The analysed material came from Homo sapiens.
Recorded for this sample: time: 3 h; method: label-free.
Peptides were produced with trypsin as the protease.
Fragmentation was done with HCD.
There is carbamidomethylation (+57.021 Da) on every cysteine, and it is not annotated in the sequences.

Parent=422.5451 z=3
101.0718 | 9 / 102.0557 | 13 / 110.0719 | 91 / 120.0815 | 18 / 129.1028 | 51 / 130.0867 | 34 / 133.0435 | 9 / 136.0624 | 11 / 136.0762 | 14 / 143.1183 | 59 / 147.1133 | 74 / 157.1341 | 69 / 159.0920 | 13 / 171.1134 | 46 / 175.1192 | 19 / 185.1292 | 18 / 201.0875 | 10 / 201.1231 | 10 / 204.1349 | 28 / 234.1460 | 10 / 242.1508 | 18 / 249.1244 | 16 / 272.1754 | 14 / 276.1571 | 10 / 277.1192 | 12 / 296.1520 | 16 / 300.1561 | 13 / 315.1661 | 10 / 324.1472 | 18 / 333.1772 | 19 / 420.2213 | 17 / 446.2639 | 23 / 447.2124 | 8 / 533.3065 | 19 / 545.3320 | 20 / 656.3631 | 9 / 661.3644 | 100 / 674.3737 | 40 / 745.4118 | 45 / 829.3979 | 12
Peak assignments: immonium H 110.0719, y1 147.1133, y1-H2O 129.1028, y1-NH3 130.0867, b2 324.1472, a2 296.1520, immonium W 159.0920, y8 829.3979, y2 234.1460, immonium C(cam) 133.0435
Peptide: HWIGCGAHLSK
Match probability: 75%
Observed mass: 1264.613 Da